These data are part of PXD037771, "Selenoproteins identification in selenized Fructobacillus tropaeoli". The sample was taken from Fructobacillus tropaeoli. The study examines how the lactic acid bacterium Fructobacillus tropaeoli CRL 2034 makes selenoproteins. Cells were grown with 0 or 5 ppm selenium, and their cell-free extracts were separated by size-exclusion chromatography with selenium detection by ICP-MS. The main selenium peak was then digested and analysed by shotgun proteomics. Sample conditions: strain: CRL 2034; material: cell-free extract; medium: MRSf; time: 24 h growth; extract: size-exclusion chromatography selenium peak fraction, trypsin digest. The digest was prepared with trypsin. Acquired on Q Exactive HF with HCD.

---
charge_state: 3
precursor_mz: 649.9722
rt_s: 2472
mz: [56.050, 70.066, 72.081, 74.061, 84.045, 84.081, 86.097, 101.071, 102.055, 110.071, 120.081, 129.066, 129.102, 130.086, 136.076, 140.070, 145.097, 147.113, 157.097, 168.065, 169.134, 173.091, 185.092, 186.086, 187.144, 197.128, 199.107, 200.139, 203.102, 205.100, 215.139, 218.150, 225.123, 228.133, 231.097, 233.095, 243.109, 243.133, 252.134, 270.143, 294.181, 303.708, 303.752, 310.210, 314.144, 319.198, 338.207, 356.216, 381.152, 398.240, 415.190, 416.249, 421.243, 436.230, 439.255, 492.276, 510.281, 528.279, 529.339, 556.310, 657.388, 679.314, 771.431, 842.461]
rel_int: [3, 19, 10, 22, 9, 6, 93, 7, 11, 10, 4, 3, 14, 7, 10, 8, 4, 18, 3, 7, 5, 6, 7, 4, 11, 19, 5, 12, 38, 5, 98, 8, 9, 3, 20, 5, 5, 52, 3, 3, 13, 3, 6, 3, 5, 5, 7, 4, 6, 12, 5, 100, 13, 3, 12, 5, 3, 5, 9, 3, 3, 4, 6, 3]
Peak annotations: no assignments
Leading candidate: unassigned
Observed mass: 1946.895 Da